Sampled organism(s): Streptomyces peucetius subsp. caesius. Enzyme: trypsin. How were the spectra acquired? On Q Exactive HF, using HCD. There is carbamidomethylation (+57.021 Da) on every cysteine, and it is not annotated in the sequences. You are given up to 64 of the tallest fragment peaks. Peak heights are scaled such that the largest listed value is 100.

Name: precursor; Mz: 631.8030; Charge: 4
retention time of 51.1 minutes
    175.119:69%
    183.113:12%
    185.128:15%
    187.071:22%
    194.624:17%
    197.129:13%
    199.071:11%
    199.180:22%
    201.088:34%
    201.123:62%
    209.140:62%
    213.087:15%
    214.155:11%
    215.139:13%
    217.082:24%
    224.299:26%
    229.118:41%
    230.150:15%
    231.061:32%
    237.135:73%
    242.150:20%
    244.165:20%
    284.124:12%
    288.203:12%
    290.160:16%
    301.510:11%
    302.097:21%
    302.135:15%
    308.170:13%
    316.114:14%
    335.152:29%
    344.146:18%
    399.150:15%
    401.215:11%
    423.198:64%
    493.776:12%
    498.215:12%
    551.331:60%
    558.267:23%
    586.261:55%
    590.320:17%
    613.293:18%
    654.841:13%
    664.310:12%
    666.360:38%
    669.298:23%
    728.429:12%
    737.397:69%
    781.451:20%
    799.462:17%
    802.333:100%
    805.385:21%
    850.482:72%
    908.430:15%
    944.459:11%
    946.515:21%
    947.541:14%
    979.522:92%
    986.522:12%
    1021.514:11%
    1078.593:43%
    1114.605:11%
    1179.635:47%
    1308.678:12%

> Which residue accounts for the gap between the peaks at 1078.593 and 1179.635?
It works out to 101.042, which fits threonine (T) (residue mass 101.048).

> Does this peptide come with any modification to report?
None to report.

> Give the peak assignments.
b7+ = 802.33 | y8+ = 979.52 | b2+ = 237.14 | y7+ = 850.48 | y1+ = 175.12 | y6+ = 737.40 | b4+ = 423.20 | int TV = 201.12 | a2+ = 209.14 | y4+ = 551.33 | b5+ = 586.26 | y10+ = 1179.64 | y9+ = 1078.59 | int DL = 229.12 | y5+ = 666.36 | int AE = 201.09 | int DD = 231.06 | b6-H2O++ = 335.15 | int TD = 217.08 | a5+ = 558.27 | b6-H2O+ = 669.30 | int AD = 187.07 | int DDA = 302.10 | y14++ = 805.39 | int DLD = 344.15 | y16+++ = 613.29 | y10++ = 590.32 | b3-H2O+ = 290.16 | int TK = 230.15 | int LA = 185.13 | int AET = 302.14 | int DAE = 316.11 | y11++ = 654.84 | b3+ = 308.17 | int TV-H2O = 183.11 | int AET-H2O = 284.12 | y11+ = 1308.68 | int TD-H2O = 199.07

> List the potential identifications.
1) HVADYTDLDDAETVELADFTKR: 0.99

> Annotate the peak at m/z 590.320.
At m/z 590.320 the ion is y10++, which denotes the last 10 residues (TVELADFTKR), charge 2+.

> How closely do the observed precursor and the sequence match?
m/z (calc) = 631.8014; error = +2.5 ppm.